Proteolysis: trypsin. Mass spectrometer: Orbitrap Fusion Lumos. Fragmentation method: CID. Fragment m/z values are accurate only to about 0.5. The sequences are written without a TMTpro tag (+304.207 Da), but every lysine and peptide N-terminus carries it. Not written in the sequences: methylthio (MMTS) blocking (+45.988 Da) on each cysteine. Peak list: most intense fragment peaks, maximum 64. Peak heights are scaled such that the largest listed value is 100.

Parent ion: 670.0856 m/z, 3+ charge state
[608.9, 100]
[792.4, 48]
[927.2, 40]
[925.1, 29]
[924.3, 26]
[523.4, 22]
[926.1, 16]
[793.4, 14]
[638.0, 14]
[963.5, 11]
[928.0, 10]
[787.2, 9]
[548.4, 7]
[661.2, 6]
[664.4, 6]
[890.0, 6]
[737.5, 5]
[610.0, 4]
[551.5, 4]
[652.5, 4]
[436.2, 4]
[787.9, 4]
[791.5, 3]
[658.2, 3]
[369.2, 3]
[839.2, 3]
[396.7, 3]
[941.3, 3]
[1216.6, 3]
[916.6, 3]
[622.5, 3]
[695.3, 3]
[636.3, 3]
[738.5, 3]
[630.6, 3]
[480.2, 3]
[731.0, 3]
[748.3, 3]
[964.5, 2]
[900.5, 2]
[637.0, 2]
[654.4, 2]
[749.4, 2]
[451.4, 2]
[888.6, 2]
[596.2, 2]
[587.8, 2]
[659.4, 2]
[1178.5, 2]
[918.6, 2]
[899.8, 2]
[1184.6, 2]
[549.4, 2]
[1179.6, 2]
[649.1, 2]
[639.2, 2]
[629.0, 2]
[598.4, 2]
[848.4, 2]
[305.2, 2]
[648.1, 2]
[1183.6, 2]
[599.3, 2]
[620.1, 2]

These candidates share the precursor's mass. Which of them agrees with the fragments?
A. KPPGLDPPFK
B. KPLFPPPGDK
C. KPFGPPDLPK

A.

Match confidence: confident
Peak labels: y1 = 451.4, b5++ = 551.5, y8++ = 587.8, y2 = 598.4, b6++ = 608.9, y9++ = 636.3, b1 = 737.5, b1 isotope = 738.5, y4 = 792.4, y4 isotope = 793.4, b6 = 1216.6